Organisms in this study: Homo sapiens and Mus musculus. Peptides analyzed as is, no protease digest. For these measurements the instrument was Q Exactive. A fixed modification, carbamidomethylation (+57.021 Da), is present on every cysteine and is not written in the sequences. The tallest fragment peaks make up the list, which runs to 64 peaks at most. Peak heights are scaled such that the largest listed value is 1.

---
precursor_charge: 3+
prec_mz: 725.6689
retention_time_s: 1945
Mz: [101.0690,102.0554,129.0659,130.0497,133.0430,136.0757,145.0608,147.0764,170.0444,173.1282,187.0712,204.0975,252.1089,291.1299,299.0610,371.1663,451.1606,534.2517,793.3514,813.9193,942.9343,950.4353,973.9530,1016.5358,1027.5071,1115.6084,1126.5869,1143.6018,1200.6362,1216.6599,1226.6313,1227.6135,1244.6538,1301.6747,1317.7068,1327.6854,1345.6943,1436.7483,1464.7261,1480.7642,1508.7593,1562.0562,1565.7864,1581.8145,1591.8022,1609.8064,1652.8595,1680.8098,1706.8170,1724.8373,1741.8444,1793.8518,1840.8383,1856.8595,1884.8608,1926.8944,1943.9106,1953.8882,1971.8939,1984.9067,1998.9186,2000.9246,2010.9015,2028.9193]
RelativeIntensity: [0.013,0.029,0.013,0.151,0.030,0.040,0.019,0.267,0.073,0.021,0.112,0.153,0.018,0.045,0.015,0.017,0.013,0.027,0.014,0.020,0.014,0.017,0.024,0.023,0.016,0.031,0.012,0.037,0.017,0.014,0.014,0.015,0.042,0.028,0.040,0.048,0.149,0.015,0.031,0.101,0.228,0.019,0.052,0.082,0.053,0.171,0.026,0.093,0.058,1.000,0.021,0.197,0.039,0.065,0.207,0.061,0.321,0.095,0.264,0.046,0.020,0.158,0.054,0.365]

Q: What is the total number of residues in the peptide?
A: It has 19 residues.

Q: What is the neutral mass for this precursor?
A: M = (m/z − 1.00728) × 3 = 2173.985 Da.

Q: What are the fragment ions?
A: 147.0764 -> y1 | 204.0975 -> y2 | 291.1299 -> y3 | 451.1606 -> y4 | 1143.6018 -> b10 | 1244.6538 -> b11 | 1345.6943 -> b12 | 1508.7593 -> b13 | 1609.8064 -> b14 | 1724.8373 -> b15 | 1884.8608 -> b16 | 942.9343 -> b16²⁺ | 1971.8939 -> b17 | 2028.9193 -> b18 | 129.0659 -> y1-H2O | 130.0497 -> y1-NH3 | 187.0712 -> y2-NH3 | 1027.5071 -> b9-NH3 | 1126.5869 -> b10-NH3 | 1226.6313 -> b11-H2O | 1227.6135 -> b11-NH3 | 1327.6854 -> b12-H2O | 1591.8022 -> b14-H2O | 1706.8170 -> b15-H2O | 1953.8882 -> b17-H2O | 2010.9015 -> b18-H2O | 173.1282 -> a2 | 1115.6084 -> a10 | 1216.6599 -> a11 | 1317.7068 -> a12 | 1480.7642 -> a13 | 1581.8145 -> a14 | 1856.8595 -> a16 | 1943.9106 -> a17 | 2000.9246 -> a18 | 145.0608 -> int SG | 133.0430 -> immonium C(cam) | 136.0757 -> immonium Y

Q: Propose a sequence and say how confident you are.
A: TVTQRRGNMVTTYTDCSGQ, almost certain, 99%

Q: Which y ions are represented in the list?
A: y1, y2, y3 and y4.

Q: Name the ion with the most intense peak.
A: That peak, m/z 1724.8373, is b15: the first 15 residues (TVTQRRGNMVTTYTD), charge 1+.

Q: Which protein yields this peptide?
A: DnaJ homolog subfamily B member 9 (DNAJB9, Q9UBS3, Homo sapiens), residues 205 to 223 (other genes whose proteins hold it: 1).

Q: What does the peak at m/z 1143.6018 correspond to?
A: m/z 1143.6018, ion b10, the first 10 residues (TVTQRRGNMV), charge 1+.